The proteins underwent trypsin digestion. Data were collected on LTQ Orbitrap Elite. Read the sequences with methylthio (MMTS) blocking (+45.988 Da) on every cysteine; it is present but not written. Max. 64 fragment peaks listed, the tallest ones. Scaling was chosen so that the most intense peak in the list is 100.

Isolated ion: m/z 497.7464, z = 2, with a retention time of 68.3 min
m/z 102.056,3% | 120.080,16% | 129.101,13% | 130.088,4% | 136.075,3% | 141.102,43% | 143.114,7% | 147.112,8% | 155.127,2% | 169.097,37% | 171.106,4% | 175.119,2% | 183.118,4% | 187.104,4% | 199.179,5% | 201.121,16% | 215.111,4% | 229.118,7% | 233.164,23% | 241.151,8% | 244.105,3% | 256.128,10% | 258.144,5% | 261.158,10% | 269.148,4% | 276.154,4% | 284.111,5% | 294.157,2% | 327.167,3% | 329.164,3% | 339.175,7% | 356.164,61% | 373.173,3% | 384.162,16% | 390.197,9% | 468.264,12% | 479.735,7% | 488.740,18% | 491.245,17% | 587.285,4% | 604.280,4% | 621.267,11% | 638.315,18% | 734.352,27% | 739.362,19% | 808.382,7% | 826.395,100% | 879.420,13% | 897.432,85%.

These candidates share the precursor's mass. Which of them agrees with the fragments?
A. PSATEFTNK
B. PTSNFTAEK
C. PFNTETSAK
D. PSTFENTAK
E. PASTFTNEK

Which one? E, PASTFTNEK.

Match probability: 99%
Peak assignments: 102.056 = imm E, 120.080 = imm F, 129.101 = y1-H2O, 130.088 = y1-NH3, 141.102 = a2, 147.112 = y1, 169.097 = b2, 256.128 = b3, 258.144 = y2-H2O, 276.154 = y2, 373.173 = y3-NH3, 390.197 = y3, 488.740 = precursor-H2O 2+, 491.245 = y4, 587.285 = b6-H2O, 638.315 = y5, 739.362 = y6, 808.382 = y7-H2O, 826.395 = y7, 879.420 = y8-H2O, 897.432 = y8